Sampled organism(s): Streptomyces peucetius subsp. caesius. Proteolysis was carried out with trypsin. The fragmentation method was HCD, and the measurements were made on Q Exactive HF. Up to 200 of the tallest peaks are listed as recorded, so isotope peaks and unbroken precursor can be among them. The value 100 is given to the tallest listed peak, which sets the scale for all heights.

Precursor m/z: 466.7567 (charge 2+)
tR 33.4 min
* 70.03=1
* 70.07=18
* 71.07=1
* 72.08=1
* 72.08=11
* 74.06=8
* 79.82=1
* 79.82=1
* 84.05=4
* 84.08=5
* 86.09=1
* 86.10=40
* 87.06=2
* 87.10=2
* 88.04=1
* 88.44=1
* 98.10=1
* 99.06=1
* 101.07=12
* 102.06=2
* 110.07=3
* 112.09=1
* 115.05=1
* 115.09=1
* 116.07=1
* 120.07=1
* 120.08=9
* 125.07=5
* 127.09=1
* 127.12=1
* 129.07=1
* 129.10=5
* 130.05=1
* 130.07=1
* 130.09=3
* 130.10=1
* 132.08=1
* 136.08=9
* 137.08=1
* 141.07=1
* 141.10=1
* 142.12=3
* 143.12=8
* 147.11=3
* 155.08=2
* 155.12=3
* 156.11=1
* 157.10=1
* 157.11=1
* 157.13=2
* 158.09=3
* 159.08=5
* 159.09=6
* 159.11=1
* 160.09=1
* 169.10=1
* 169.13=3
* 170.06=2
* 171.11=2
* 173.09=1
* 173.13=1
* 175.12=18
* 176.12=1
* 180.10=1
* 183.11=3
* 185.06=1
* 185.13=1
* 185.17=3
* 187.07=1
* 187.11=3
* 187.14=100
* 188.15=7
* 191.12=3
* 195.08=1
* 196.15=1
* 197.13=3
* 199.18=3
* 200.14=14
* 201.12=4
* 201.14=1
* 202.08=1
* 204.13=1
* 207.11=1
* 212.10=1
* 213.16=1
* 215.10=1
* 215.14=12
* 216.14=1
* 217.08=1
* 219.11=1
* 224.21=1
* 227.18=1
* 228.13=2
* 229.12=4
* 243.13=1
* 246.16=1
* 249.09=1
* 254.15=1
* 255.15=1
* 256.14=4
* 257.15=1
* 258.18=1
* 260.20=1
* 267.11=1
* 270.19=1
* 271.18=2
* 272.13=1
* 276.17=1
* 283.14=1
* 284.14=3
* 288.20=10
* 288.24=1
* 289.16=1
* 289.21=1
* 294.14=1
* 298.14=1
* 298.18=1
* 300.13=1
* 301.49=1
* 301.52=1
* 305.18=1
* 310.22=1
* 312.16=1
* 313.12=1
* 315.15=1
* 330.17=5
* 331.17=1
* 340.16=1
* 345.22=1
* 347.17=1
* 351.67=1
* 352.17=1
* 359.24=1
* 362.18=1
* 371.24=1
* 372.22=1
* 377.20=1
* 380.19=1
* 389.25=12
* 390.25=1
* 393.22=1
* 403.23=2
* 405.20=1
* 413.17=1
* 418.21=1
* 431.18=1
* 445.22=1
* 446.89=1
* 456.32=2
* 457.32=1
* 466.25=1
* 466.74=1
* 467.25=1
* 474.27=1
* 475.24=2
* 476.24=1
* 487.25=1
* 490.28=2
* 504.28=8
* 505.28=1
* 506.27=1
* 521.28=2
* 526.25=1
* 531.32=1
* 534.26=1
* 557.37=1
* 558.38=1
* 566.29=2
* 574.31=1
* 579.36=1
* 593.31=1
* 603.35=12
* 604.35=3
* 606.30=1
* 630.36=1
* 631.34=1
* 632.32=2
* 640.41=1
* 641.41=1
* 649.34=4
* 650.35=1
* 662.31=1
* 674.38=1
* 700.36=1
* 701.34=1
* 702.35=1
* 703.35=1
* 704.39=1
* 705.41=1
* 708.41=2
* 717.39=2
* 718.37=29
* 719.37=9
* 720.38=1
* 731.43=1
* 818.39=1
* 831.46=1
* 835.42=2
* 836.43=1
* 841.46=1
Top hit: TLDVDTIR (confidence 99%)
Mods: none; Chemical formula: C39H69N11O15; Calculated monoisotopic mass: 931.4975 Da; Precursor error: +1.5 ppm; Protein: tetrahydrofolate synthase (OGH68_11900, A0ABY6I5K8); Protein positions: 354-361; Organism: Streptomyces peucetius; Measured neutral mass: 931.499 Da
Fragment assignments: 72.08 = immonium V, 74.06 = a1+, 86.10 = immonium L/I, 87.10 = immonium L/I 13C, 88.04 = immonium D, 112.09 = immonium R-NH3, 157.11 = y1-H2O+, 158.09 = y1-NH3+, 175.12 = y1+, 176.12 = y1+ 13C, 187.11 = DV-CO internal, 187.14 = a2+, 188.15 = a2+ 13C, 197.13 = b2-H2O+, 201.12 = LD-CO internal, 215.10 = DV internal, 215.14 = b2+, 216.14 = b2+ 13C, 217.08 = DT internal, 229.12 = LD internal, 271.18 = y2-NH3+, 288.20 = y2+, 289.21 = y2+ 13C, 312.16 = b3-H2O+, 330.17 = b3+, 331.17 = b3+ 13C, 371.24 = y3-H2O+, 372.22 = y3-NH3+, 389.25 = y3+, 390.25 = y3+ 13C, 487.25 = y4-NH3+, 504.28 = y4+, 505.28 = y4+ 13C, 526.25 = b5-H2O+, 603.35 = y5+, 604.35 = y5+ 13C, 700.36 = y6-H2O+, 701.34 = y6-NH3+, 718.37 = y6+, 719.37 = y6+ 13C, 720.38 = y6+ 13C2, 831.46 = y7+